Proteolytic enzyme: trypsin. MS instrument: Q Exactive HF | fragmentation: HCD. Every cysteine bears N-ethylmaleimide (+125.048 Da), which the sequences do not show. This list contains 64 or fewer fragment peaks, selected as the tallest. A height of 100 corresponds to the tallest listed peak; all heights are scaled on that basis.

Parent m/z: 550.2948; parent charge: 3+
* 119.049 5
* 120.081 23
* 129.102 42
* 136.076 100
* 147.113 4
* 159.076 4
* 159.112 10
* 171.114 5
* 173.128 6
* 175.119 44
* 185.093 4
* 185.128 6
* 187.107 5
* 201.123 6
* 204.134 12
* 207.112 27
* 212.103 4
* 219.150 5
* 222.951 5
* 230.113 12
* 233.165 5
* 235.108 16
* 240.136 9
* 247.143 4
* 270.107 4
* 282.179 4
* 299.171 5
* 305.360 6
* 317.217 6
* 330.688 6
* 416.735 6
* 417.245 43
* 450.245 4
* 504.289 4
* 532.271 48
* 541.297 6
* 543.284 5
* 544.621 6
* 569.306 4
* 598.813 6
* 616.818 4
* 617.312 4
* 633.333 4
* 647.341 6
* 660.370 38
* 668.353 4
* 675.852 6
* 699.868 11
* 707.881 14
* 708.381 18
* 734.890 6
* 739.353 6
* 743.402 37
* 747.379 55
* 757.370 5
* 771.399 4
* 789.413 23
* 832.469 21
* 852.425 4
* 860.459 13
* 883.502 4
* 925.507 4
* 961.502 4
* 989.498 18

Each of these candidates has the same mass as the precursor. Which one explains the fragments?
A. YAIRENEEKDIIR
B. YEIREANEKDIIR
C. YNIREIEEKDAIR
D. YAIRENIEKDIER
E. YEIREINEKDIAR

D, YAIRENIEKDIER.

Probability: 0.99
Peaks accounted for:
y1	175.119
y3	417.245
y4	532.271
y5	660.370
y5 2+	330.688
y6	789.413
y11 2+	707.881
y12 2+	743.402
b2	235.108
b4	504.289
b5	633.333
b6	747.379
b7	860.459
b8	989.498
b10 2+	616.818
y6-H2O	771.399
y12-NH3 2+	734.890
a2	207.112
a7	832.469
prec-NH3 3+	544.621
int(AI)	185.128
Y immonium	136.076
y11 2+ M+1	708.381